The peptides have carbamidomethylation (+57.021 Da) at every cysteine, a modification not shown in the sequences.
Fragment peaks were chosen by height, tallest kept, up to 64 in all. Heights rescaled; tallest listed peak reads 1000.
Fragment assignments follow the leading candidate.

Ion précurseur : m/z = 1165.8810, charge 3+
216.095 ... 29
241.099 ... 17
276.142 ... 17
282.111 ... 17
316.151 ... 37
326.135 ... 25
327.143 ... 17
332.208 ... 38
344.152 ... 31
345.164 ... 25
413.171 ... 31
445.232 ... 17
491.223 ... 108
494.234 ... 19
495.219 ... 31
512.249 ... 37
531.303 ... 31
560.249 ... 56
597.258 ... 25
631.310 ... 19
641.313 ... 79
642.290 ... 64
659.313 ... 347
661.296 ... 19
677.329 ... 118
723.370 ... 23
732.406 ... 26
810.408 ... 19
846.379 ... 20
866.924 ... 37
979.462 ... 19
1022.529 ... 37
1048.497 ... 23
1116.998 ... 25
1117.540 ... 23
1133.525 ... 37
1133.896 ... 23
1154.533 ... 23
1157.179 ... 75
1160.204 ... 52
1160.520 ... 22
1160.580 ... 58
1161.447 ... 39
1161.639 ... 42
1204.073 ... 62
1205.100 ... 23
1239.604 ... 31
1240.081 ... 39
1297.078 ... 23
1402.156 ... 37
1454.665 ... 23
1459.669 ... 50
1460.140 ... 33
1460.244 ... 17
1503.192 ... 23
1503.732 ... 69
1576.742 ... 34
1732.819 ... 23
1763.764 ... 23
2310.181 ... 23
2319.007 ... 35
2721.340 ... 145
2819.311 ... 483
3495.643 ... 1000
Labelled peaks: 216.095 [b2], 316.151 [int(SDL)], 344.152 [b3], 491.223 [b4], 560.249 [b5-18], 659.313 [b6-18], 677.329 [b6], 732.406 [y6], 866.924 [y16^2], 1022.529 [y19^2], 1160.204 [prec-17^3], 1160.580 [y10], 1204.073 [y22^2], 1239.604 [y23^2], 1459.669 [y27^2], 1503.192 [y28^2], 1576.742 [y29^2], 1732.819 [y16], 1763.764 [b16], 2319.007 [b22-17], 2721.340 [y26-98], 2819.311 [y26]
Best hit: NTQFSVPEDAPVS[+79.9663]PTLNSSNGLLGEESDLNRK, probability 85%
Mods: phosphorylation on S13; Elemental formula: C144H232N41O58P; Theoretical neutral mass: 3494.6203 Da; Share of listed intensity explained: 45%; Bonds covered: 11 of 31; Neutral mass: 3494.621 Da

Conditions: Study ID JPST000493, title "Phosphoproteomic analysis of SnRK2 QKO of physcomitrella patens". The sample: organism: Physcomitrella patens. Proteins were subjected to digestion with trypsin. Spectra were acquired on TripleTOF 5600.